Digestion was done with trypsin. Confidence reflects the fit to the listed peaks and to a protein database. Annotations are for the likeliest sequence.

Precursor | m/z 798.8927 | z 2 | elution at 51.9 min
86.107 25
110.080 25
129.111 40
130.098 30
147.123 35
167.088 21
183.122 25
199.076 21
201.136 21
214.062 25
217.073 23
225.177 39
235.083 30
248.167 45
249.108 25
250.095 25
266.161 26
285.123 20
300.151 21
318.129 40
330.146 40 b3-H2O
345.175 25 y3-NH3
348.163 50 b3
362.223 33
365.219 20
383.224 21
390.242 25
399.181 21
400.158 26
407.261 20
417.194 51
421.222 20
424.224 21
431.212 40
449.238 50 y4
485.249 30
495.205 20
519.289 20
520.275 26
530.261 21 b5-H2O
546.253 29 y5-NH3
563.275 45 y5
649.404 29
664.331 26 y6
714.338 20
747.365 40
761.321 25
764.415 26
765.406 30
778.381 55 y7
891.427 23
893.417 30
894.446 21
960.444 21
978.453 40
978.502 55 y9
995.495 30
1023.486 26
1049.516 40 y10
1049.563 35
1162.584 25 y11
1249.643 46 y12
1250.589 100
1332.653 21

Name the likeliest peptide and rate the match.
VTM(ox)SLASINTNSNTK 0.99